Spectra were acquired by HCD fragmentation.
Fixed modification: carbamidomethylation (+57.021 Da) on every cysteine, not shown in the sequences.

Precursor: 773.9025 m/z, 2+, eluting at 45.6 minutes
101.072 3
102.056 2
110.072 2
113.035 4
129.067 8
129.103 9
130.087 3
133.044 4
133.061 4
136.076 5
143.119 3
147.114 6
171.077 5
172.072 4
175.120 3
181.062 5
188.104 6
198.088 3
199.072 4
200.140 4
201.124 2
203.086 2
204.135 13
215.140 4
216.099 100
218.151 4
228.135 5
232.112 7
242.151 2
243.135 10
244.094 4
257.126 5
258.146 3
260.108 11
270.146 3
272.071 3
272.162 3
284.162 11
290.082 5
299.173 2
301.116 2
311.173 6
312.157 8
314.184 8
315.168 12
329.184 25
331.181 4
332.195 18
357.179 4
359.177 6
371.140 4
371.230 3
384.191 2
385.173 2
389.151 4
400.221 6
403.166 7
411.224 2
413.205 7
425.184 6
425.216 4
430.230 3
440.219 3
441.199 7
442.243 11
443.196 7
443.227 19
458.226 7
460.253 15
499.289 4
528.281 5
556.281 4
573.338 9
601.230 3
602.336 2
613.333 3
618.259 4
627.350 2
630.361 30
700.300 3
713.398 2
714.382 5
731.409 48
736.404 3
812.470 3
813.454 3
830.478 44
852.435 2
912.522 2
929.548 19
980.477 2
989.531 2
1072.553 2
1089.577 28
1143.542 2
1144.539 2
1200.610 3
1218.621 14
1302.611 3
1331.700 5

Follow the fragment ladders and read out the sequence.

Given a precursor m/z of 773.9025 and a charge of 2+, the neutral mass equals 1545.790 Da.

y ladder, read from the C-terminal end, beginning with water plus a proton (19.018):
y1 147.114: +128.096 = K
y2 204.135: +57.021 = G
y3 332.195: +128.060 = Q
y4 460.253: +128.058 = Q
y5 573.338: +113.085 = L/I
y6 630.361: +57.023 = G
y7 731.409: +101.048 = T
y8 830.478: +99.069 = V
y9 929.548: +99.070 = V
y10 1089.577: +160.029 = C(+57.02)
y11 1218.621: +129.044 = E
y12 1331.700: +113.079 = L/I
Last y ion to whole peptide (MH+): 215.10 = a gap, perhaps N + T, or Q + S

In the b series, reading runs from the N-terminus and begins at a proton (1.007):
b2 216.099: +215.092 = a gap, perhaps N + T, or Q + S
b3 329.184: +113.085 = L/I
b4 458.226: +129.042 = E
b5 618.259: +160.033 = C(+57.02)

Putting the steps together: {215.092}LECVVTGLQQGK. This is not a full sequence. L stands for leucine or isoleucine, which have the same mass.

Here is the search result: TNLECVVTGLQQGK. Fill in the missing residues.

TN accounts for the 215.092 gap (calc. 215.091).
Calculated mass 1545.782 Da; observed 1545.790 Da.

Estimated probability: 0.99
Labelled peaks: 101.072 -> imm(Q), 102.056 -> imm(E), 129.103 -> y1-H2O, 130.087 -> y1-NH3, 133.044 -> imm(C(cam)), 147.114 -> y1, 188.104 -> a2, 198.088 -> b2-H2O, 199.072 -> b2-NH3, 200.140 -> internal NL-CO, 201.124 -> internal VT, 204.135 -> y2, 215.140 -> internal LE-CO, 216.099 -> b2, 228.135 -> internal NL, 232.112 -> internal CV-CO, 242.151 -> internal LQ, 243.135 -> internal LE, 257.126 -> internal QQ, 258.146 -> internal VTG, 260.108 -> internal CV, 272.071 -> internal EC-H2O, 272.162 -> internal TGL, 290.082 -> internal EC, 299.173 -> internal GLQ, 311.173 -> b3-H2O, 312.157 -> b3-NH3, 314.184 -> y3-H2O, 315.168 -> y3-NH3, 329.184 -> b3, 332.195 -> y3, 357.179 -> internal NLE, 359.177 -> internal CVV, 371.140 -> internal ECV-H2O, 371.230 -> internal VTGL, 389.151 -> internal ECV, 400.221 -> internal TGLQ, 403.166 -> internal LEC, 430.230 -> a4, 440.219 -> b4-H2O, 441.199 -> b4-NH3, 442.243 -> y4-H2O, 443.227 -> y4-NH3, 458.226 -> b4, 460.253 -> y4, 573.338 -> y5, 601.230 -> b5-NH3, 613.333 -> y6-NH3, 618.259 -> b5, 630.361 -> y6, 700.300 -> b6-NH3, 713.398 -> y7-H2O, 714.382 -> y7-NH3, 731.409 -> y7, 812.470 -> y8-H2O, 813.454 -> y8-NH3, 830.478 -> y8, 912.522 -> y9-NH3, 929.548 -> y9, 1072.553 -> y10-NH3, 1089.577 -> y10, 1200.610 -> y11-H2O, 1218.621 -> y11, 1331.700 -> y12